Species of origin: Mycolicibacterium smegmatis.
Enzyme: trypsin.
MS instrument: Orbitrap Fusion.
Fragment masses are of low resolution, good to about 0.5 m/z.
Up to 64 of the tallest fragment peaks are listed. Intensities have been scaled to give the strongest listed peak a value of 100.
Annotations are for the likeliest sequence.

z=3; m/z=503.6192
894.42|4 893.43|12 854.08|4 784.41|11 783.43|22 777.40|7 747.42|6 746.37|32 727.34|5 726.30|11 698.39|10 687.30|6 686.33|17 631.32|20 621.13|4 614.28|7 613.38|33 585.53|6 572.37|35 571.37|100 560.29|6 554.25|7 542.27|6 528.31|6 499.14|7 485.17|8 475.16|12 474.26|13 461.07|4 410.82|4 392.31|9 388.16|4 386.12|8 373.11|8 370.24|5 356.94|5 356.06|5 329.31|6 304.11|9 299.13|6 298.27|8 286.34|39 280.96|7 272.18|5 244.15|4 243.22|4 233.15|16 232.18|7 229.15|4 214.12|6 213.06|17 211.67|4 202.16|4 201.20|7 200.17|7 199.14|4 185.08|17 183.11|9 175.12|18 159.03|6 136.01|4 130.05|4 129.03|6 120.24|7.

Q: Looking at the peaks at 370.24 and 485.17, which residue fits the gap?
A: Delta = 114.93; match: aspartate (D) (residue mass 115.03).

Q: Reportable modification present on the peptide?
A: No.

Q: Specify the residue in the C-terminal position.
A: Arginine (R).

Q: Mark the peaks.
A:
m/z 175.12: y1
m/z 474.26: y4
m/z 571.37: y5
m/z 286.34: y5++
m/z 686.33: y6
m/z 783.43: y7
m/z 392.31: y7++
m/z 370.24: b4
m/z 485.17: b5
m/z 613.38: b7
m/z 726.30: b8
m/z 554.25: y5-NH3
m/z 298.27: b7-H2O++
m/z 200.17: a2
m/z 528.31: a6
m/z 698.39: a8
m/z 572.37: y5 13C
m/z 614.28: b7 13C
m/z 687.30: y6 13C
m/z 727.34: b8 13C
m/z 784.41: y7 13C

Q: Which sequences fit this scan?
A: KVAADAGIPDPTVVR
ID confidence: confident, 98%
Next best: none